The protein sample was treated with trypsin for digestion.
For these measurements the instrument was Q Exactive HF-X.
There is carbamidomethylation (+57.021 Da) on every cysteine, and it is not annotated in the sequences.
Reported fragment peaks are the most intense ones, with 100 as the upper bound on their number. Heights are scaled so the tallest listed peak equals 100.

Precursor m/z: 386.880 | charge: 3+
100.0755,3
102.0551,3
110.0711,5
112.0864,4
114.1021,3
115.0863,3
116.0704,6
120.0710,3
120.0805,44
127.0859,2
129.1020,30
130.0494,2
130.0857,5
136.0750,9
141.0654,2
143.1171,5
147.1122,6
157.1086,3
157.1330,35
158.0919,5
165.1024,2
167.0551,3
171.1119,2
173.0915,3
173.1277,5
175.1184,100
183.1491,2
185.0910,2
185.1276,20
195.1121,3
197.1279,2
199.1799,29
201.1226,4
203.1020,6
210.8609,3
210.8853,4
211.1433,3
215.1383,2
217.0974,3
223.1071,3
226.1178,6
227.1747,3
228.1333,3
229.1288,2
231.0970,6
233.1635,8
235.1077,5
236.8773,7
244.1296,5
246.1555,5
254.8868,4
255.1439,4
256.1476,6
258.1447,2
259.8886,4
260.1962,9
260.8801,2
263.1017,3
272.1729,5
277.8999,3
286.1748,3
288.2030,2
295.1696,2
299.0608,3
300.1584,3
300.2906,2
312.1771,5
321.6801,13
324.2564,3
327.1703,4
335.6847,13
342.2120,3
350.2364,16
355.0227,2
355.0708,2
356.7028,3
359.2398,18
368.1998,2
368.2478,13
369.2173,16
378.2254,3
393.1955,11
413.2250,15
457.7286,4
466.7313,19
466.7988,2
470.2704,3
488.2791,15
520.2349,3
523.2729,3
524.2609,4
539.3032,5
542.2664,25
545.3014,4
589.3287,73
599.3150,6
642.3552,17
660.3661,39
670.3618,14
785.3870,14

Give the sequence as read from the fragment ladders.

The precursor at m/z 386.880, charge 3+, has a neutral mass of 1157.618 Da.

y-ion ladder, read starting at the C-terminus, from H2O plus a proton (19.018):
y1 175.1184: +156.1006 = R
y2 312.1771: +137.0587 = H
y3 413.2250: +101.0479 = T
y4 542.2664: +129.0414 = E
y5 670.3618: +128.0954 = K
y6 785.3870: +115.0252 = D
Gap between the last y ion and the whole peptide (MH+): 373.24 = an open gap

So far the sequence reads {373.24}DKETHR, with masses in place of the unread parts.

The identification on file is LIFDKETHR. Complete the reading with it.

373.24 Da is LIF, whose residues add up to 373.237.
The whole peptide comes to 1157.619 Da, against 1157.618 measured.

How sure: 99%
Ion assignments:
imm(E): 102.0551
imm(H): 110.0711
imm(R-NH3): 112.0864
imm(F): 120.0805
y1-H2O: 157.1086
y1-NH3: 158.0919
y1: 175.1184
a2: 199.1799
b2: 227.1747
y2: 312.1771
y5-NH3(2+): 327.1703
y5(2+): 335.6847
y6(2+): 393.1955
y3: 413.2250
y7-H2O(2+): 457.7286
y7(2+): 466.7313
internal-FDKE: 520.2349
y8(2+): 523.2729
y4-H2O: 524.2609
y4: 542.2664
y5: 670.3618
y6: 785.3870